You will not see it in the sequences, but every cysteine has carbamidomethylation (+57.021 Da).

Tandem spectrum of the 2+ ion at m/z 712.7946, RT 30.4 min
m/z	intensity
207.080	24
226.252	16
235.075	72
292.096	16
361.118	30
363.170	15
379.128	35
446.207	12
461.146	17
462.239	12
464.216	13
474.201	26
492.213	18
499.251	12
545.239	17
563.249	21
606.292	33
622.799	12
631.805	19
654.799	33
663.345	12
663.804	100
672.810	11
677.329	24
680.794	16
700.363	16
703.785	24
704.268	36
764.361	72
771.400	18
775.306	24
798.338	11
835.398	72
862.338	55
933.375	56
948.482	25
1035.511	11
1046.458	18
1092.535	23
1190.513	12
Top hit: M[Oxidation]SGSLASAGSVS[Phospho]M[Oxidation]K
Conf.: 0.98
Other candidates: n/a
Formula: C52H94N15O25PS2
Precursor error: +1.6 ppm
Backbone bonds with an ion: 8 of 13
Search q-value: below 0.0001
Precursor neutral mass: 1423.575 Da
Fragment assignments: a2 = 207.080, b2 = 235.075, b3 = 292.096, b4-H2O = 361.118, y3-H3PO4 = 363.170, b4 = 379.128, y3 = 461.146, y4-H3PO4 = 462.239, a5 = 464.216, b5-H2O = 474.201, b5 = 492.213, b6-CH4SO = 499.251, b6-H2O = 545.239, b6 = 563.249, y6-H3PO4 = 606.292, precursor-H3PO4^2 = 663.804, y7-H3PO4 = 677.329, precursor-CH4SO^2 = 680.794, precursor-H2O^2 = 703.785, y6 = 704.268, y8-H3PO4 = 764.361, y7 = 775.306, y8-CH4SO = 798.338, y9-H3PO4 = 835.398, y8 = 862.338, y9 = 933.375, y10-H3PO4 = 948.482, y11-H3PO4 = 1035.511, y10 = 1046.458, y12-H3PO4 = 1092.535, y12 = 1190.513

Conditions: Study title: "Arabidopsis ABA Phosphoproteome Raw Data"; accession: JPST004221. This one is from Arabidopsis thaliana. Protein digestion was performed with trypsin. Peptides were fragmented with HCD and the spectra were recorded on Q Exactive.